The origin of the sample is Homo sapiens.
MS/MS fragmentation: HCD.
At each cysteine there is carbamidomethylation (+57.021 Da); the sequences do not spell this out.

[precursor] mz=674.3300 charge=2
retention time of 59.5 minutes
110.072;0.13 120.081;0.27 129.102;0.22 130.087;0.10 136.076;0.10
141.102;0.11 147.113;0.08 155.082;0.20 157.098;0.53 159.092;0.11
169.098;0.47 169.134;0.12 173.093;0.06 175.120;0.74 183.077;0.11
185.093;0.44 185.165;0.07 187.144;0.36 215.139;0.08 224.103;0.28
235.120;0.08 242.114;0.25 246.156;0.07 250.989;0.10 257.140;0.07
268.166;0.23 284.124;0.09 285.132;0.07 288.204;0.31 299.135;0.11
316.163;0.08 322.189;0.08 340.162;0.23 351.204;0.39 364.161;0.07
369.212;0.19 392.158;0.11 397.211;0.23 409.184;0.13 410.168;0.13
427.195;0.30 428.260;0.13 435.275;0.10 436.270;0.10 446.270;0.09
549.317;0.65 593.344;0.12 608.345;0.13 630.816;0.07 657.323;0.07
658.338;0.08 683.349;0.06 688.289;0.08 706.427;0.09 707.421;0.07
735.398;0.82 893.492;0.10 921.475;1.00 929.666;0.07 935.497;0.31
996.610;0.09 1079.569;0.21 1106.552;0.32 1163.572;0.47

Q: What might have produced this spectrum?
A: SPGGQWWNFLR, 0.90

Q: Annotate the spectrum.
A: {"175.120": "y1 +R", "288.204": "y2 +L", "435.275": "y3 +F", "549.317": "y4 +N", "735.398": "y5 +W", "921.475": "y6 +W", "1106.552": "y8 +GQ", "1163.572": "y9 +G", "630.816": "y10 2+ +P", "185.093": "b2 +SP", "242.114": "b3 +G", "299.135": "b4 +G", "427.195": "b5 +Q", "224.103": "b3-H2O", "409.184": "b5-H2O", "410.168": "b5-NH3", "157.098": "a2", "155.082": "internal-PG", "340.162": "internal-PGGQ", "120.081": "immonium F", "159.092": "immonium W"}

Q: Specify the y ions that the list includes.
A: y1, y2, y3, y4, y5, y6, y8, y9 and y10.